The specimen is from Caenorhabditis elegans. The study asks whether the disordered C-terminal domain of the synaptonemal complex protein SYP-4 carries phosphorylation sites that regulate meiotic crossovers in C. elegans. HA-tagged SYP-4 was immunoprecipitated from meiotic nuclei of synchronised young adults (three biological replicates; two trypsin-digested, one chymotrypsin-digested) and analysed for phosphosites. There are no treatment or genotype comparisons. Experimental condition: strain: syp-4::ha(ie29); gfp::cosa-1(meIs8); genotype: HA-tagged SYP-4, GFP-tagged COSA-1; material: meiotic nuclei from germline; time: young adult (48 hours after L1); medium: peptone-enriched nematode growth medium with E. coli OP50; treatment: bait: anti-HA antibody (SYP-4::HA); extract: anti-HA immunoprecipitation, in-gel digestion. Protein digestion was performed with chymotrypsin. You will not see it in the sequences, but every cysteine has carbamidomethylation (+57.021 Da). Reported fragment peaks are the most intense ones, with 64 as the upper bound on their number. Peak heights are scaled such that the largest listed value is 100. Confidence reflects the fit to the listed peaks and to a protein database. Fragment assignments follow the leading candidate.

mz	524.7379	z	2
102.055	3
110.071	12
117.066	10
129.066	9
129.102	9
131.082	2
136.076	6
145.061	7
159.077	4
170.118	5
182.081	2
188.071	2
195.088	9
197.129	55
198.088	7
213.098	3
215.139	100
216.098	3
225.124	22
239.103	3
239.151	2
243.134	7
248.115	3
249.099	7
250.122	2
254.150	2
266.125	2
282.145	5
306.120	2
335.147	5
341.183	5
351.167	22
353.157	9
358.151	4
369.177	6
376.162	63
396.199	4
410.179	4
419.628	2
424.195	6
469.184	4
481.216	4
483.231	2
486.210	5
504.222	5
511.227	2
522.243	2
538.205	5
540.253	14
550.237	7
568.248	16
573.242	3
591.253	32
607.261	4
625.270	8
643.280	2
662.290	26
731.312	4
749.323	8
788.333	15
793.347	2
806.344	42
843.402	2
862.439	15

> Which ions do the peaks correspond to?
y1 +Y at 182.08, y2 +G at 239.10, y3 +H at 376.16, y4 +Q at 504.22, y5 +S at 591.25, y6 +A at 662.29, y7 +S at 749.32, y8 +G at 806.34, b2 +EI at 243.13, y3-H2O at 358.15, y4-H2O at 486.21, y5-H2O at 573.24, y7-H2O at 731.31, y8-H2O at 788.33, b2-H2O at 225.12, b3-H2O at 282.15, b4-H2O at 369.18, b8-NH3 at 793.35, a1 at 102.06, a2 at 215.14, GS-CO internal at 117.07, SA-CO internal at 131.08, GS internal at 145.06, SA internal at 159.08, HG internal at 195.09, SQ-H2O internal at 198.09, SQ internal at 216.10, QH internal at 266.13, SQH-H2O internal at 335.15, SQH internal at 353.16, SQHG internal at 410.18, ASQH internal at 424.20, imm(H) at 110.07, imm(Y) at 136.08

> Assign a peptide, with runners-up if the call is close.
EIGSASQHGY 99%

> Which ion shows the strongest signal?
At m/z 215.139: a2, corresponding to the first 2 residues (EI), charge 1+, minus CO.

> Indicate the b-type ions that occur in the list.
b2.